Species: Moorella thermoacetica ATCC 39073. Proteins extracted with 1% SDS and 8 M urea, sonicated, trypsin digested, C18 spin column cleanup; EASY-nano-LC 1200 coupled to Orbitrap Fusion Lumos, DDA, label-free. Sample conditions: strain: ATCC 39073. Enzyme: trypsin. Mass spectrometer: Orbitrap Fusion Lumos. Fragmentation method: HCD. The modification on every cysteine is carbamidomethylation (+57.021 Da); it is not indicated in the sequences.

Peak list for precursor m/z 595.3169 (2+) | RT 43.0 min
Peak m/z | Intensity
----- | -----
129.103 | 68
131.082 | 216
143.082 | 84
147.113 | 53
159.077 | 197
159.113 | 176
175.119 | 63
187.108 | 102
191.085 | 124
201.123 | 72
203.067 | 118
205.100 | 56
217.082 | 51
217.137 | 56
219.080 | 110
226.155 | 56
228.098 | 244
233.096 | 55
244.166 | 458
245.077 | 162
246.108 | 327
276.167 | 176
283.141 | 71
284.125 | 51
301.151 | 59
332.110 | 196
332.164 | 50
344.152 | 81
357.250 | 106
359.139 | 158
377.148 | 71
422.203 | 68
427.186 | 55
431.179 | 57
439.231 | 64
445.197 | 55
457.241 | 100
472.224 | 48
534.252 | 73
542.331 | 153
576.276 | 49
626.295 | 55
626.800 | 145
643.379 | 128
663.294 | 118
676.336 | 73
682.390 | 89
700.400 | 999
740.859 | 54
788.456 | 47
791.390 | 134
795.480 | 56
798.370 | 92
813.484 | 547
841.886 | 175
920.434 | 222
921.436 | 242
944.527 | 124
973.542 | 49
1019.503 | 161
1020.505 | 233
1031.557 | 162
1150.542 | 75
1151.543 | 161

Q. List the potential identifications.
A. SASMLGTGQLPK 99%

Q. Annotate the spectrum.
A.
mz,ion
700.400,y7
813.484,y8
244.166,y2
246.108,b3
228.098,b3-H2O
131.082,a2
159.077,b2
1031.557,y10
359.139,b4-H2O
542.331,y5
643.379,y6
191.085,int SM-CO
944.527,y9
219.080,int SM
357.250,y3
682.390,y7-H2O
377.148,b4
129.103,y1-H2O
226.155,y2-H2O
795.480,y8-H2O
147.113,y1
332.164,int SML
472.224,b5-H2O

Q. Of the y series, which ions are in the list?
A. y1, y2, y3, y5, y6, y7, y8, y9 and y10.